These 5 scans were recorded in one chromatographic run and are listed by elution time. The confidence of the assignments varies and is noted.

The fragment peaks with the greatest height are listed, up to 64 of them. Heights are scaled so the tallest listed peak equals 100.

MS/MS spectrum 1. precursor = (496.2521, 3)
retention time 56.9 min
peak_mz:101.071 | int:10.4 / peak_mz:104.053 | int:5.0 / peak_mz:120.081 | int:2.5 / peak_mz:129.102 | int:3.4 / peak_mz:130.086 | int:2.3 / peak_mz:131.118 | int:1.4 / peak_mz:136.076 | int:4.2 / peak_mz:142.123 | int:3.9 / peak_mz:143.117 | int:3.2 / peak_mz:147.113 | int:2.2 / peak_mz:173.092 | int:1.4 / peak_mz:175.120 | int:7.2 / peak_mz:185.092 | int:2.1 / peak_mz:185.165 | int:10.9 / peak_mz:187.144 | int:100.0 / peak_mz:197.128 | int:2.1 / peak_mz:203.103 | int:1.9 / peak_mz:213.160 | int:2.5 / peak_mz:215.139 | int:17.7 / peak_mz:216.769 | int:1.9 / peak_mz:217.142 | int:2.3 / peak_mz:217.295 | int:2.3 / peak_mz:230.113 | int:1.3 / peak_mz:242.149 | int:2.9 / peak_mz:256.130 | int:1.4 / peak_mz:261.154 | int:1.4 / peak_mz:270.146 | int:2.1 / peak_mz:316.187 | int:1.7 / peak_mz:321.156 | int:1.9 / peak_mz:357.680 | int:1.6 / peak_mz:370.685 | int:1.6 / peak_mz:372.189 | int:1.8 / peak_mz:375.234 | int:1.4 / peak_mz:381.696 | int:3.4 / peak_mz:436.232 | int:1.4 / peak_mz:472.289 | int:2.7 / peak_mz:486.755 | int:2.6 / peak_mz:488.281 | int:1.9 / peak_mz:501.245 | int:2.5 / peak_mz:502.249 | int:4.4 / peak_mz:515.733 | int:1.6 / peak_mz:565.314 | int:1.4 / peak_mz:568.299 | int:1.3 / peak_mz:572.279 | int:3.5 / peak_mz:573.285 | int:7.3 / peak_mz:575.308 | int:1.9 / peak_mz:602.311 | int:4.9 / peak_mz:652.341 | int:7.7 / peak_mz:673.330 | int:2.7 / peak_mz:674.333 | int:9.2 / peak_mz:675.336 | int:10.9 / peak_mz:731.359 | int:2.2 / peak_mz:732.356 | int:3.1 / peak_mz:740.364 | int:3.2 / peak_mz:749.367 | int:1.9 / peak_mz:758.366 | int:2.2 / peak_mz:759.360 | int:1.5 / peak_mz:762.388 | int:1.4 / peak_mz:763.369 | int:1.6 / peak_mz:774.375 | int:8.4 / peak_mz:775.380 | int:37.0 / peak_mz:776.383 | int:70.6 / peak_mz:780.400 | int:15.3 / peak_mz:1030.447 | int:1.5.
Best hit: RPWAGSQEAELSR
Confidence: strong
Peak assignments: y(1) at 175.120; y(3) at 375.234; y(5) at 575.308; b(5) at 568.299; immonium Q at 101.071

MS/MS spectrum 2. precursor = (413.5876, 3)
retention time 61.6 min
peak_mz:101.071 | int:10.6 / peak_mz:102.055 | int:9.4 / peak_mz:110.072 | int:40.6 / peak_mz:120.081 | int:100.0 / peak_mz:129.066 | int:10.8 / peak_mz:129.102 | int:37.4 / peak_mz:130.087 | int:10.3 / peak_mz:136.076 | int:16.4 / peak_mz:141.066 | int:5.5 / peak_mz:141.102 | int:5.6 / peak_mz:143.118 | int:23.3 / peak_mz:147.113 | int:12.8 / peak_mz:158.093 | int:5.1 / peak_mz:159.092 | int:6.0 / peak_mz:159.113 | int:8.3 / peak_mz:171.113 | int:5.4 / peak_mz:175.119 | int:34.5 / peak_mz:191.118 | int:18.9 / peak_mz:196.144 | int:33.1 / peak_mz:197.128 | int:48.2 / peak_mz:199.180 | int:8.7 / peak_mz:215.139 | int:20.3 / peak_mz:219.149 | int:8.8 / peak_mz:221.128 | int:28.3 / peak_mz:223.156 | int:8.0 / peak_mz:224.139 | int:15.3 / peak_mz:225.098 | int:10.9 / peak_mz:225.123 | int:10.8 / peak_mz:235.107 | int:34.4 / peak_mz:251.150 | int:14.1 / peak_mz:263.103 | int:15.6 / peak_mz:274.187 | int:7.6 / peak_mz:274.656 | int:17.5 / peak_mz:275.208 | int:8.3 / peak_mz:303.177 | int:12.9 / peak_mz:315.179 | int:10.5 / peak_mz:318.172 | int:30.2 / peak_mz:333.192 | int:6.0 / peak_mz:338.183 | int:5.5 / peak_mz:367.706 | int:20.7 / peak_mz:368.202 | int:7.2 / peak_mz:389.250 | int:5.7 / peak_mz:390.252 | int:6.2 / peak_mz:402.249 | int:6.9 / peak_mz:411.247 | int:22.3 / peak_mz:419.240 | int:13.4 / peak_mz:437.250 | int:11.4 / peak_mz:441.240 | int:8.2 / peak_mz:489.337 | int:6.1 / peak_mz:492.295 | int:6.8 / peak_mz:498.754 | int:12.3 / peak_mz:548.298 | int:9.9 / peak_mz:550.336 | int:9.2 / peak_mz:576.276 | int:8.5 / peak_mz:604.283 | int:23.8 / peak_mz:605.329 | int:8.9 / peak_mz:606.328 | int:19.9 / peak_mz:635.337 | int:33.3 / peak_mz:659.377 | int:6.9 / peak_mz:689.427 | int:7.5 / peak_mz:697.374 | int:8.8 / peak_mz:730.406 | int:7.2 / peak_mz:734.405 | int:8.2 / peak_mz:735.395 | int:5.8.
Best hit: HISVLAETIKK
Confidence: strong
Peak assignments: y(1) at 147.113; y(2) at 275.208; y(4) at 489.337; y(6) at 689.427; b(2) at 251.150; b(3) at 338.183; b(4) at 437.250; b(5) at 550.336; y(1)-H2O at 129.102; y(1)-NH3 at 130.087; b(4)-H2O at 419.240; a(2) at 223.156; immonium E at 102.055; immonium H at 110.072

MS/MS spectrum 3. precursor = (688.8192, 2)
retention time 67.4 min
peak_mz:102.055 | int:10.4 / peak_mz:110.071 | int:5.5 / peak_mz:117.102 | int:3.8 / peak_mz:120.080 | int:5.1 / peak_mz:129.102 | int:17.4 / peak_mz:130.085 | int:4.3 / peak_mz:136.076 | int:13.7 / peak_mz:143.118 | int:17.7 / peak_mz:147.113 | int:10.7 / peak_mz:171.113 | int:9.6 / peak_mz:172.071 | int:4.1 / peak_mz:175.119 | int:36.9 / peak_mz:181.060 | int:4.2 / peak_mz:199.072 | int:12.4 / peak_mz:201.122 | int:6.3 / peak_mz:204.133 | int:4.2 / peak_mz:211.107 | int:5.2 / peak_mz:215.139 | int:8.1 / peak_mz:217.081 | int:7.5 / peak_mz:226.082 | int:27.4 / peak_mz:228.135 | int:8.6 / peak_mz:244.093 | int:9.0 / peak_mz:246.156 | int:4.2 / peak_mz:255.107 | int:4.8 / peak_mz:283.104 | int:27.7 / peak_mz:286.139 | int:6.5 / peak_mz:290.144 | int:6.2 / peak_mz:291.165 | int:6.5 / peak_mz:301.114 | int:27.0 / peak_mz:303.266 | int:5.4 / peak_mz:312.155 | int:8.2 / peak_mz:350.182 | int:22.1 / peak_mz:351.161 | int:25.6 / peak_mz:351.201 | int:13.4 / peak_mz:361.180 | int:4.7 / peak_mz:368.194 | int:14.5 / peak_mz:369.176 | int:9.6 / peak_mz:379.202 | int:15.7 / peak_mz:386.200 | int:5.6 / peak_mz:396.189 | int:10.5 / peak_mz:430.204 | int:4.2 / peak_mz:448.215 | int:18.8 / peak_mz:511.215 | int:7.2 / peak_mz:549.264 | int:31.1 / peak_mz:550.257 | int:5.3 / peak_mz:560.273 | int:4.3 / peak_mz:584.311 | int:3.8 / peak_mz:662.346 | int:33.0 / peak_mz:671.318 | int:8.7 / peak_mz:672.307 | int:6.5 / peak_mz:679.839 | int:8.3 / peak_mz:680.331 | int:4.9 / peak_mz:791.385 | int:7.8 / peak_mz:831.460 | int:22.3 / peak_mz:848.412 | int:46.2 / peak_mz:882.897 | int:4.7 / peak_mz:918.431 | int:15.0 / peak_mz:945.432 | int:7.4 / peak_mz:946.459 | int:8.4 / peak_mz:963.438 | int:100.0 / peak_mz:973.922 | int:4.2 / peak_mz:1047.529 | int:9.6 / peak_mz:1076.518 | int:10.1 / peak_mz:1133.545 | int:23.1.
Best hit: GDAGEEEEKREK
Confidence: strong
Peak assignments: y(1) at 147.113; y(8) at 1076.518; y(9) at 1133.545; b(3) at 244.093; b(4) at 301.114; y(1)-H2O at 129.102; y(1)-NH3 at 130.085; b(3)-H2O at 226.082; b(4)-H2O at 283.104; immonium E at 102.055

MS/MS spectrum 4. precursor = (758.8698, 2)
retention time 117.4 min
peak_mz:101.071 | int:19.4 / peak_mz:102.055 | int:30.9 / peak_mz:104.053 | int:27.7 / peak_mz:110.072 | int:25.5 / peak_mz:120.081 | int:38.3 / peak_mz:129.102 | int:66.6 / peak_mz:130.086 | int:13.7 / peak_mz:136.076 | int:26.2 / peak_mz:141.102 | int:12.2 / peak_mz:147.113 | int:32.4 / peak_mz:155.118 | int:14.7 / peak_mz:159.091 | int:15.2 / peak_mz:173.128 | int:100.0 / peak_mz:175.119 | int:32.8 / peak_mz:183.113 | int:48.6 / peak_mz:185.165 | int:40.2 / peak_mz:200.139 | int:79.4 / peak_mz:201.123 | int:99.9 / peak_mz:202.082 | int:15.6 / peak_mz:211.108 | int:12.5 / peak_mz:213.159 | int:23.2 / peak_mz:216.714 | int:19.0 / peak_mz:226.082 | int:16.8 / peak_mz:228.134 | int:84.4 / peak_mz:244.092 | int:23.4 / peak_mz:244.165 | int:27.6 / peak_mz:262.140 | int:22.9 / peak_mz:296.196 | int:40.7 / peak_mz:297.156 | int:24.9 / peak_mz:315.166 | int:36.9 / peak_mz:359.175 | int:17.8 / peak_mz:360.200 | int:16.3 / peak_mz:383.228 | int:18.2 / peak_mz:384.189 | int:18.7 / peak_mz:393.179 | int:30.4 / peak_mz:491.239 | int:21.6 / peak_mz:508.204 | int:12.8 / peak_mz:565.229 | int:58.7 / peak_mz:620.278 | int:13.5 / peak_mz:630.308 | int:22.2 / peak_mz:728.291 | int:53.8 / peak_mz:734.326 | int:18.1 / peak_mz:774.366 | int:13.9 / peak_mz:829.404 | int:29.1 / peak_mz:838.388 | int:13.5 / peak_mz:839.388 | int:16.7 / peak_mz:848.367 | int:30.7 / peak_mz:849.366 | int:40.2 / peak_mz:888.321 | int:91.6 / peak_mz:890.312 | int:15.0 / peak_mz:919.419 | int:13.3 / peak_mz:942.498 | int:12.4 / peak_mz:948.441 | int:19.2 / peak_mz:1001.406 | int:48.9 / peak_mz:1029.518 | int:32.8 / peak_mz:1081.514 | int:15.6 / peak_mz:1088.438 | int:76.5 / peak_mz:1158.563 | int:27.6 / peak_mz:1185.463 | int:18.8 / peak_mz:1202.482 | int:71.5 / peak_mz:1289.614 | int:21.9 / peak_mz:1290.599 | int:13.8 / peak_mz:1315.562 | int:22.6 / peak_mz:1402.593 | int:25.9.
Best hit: NLMESLAQGAEEPK
Confidence: very strong
Peak assignments: y(1) at 147.113; y(2) at 244.165; y(6) at 630.308; y(8) at 829.404; y(10) at 1029.518; y(11) at 1158.563; y(12) at 1289.614; b(2) at 228.134; b(3) at 359.175; y(1)-H2O at 129.102; y(1)-NH3 at 130.086; b(2)-NH3 at 211.108; a(2) at 200.139; immonium Q at 101.071; immonium E at 102.055; immonium M at 104.053
Likely co-fragmented peptide: ISLNSLC[Carbamidomethyl]YGDMDK (2+), giving b(2) at 201.123; y(2) at 262.140; y(3) at 393.179; y(4) at 508.204; y(5) at 565.229; y(6) at 728.291; y(7) at 888.321; y(8) at 1001.406; y(9) at 1088.438; y(10) at 1202.482; y(11) at 1315.562; y(12) at 1402.593

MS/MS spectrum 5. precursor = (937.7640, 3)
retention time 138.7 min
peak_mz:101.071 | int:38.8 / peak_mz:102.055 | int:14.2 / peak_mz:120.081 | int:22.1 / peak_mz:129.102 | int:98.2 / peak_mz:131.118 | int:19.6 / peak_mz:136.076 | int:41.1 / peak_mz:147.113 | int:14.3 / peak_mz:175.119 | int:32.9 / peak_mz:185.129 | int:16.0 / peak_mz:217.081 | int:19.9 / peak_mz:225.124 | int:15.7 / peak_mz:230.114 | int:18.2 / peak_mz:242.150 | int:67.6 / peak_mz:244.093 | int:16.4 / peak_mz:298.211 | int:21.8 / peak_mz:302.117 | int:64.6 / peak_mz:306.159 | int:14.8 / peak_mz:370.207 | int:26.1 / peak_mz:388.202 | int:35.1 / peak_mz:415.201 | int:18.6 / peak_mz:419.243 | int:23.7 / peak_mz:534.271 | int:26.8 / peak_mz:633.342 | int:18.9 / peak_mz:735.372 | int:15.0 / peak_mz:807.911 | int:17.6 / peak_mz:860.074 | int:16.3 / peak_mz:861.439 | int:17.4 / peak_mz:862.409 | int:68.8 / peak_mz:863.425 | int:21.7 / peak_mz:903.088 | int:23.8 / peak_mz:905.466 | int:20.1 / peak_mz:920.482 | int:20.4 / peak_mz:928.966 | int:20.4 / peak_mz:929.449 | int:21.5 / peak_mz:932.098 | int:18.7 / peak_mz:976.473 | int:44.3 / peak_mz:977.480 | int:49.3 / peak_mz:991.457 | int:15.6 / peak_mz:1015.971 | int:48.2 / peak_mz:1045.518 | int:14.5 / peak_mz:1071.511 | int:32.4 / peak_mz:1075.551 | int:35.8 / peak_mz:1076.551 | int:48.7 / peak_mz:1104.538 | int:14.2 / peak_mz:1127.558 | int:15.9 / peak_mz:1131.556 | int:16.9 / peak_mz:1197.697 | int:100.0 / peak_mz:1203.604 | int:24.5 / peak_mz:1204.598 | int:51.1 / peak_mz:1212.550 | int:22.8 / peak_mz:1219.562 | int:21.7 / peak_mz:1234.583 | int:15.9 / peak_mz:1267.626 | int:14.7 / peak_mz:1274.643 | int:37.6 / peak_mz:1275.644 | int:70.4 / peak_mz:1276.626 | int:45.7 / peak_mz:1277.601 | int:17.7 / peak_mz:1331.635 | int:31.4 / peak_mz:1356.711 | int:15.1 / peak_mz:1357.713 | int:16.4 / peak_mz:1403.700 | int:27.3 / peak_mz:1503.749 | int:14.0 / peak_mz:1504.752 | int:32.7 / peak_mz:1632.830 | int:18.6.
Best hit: KMGAPESGLAEYLFDKHTLGDSDNES
Confidence: weak
Peak assignments: y(22)^2 at 1212.550; b(4) at 388.202; b(11) at 1071.511; b(12) at 1234.583; y(2)-H2O at 217.081; b(17)-H2O^2 at 928.966; b(17)-NH3^2 at 929.449; precursor-NH3^3 at 932.098; immonium E at 102.055; immonium F at 120.081; immonium Y at 136.076
Likely co-fragmented peptide: LQQTQAQVDEVVDIMR (2+), giving y(1) at 175.119; b(2) at 242.150; y(2) at 306.159; b(3) at 370.207; y(3) at 419.243; y(4) at 534.271; y(5) at 633.342; y(8) at 976.473; y(9) at 1075.551; y(10) at 1203.604; y(11) at 1274.643; y(13) at 1503.749

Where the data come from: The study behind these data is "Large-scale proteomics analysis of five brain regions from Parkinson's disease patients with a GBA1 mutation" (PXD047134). The sample under study is from Homo sapiens. Non-targeted proteomics of post-mortem brain tissue from Parkinson's disease patients with a GBA1 mutation, idiopathic Parkinson's disease patients and matched controls. The study asks how protein levels and pathways differ between these groups across five brain regions. Sample conditions: material: brain tissue; clinical group: idiopathic Parkinson's disease. Enzyme: trypsin. Mass spectrometer Q Exactive HF, fragmentation HCD.